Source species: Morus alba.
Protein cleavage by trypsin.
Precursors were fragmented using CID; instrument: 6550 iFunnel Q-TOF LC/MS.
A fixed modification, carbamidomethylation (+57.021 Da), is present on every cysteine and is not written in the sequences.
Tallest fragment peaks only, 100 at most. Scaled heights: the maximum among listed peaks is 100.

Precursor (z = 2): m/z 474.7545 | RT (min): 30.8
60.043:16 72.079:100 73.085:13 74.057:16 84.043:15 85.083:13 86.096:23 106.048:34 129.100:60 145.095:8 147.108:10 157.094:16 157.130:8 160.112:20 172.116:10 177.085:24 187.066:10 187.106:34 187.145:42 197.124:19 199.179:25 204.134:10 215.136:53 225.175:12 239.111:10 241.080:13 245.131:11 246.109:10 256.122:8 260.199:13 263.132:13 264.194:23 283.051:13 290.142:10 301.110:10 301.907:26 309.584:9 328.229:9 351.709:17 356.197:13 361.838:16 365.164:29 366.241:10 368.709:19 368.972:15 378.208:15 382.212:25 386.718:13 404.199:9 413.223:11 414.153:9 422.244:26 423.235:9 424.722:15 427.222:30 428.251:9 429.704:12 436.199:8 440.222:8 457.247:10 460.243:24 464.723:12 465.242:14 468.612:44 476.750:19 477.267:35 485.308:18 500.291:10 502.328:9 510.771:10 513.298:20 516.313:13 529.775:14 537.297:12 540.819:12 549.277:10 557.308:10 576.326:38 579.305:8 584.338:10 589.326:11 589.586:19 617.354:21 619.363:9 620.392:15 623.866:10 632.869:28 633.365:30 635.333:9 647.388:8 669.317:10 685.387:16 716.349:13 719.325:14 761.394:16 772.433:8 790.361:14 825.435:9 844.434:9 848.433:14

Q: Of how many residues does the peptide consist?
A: Length: 10 residues.

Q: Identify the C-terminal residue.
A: The residue is serine (S).

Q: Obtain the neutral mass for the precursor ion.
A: Computed: 947.494 Da. Method: (m/z − 1.00728) × 2.

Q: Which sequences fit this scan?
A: TIGQITASAS - 0.98

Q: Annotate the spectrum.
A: 60.043 [S immonium]; 84.043 [Q-17 immonium]; 86.096 [L/I immonium]; 106.048 [y1]; 177.085 [y2]; 187.145 [a2]; 197.124 [b2-18]; 215.136 [b2]; 246.109 [y3-18]; 382.212 [b4-18]; 436.199 [y5]; 513.298 [b5]; 549.277 [y6]; 685.387 [b7]; 716.349 [y8-18]; 825.435 [b9-18]

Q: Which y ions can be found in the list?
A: y1, y2, y5 and y6.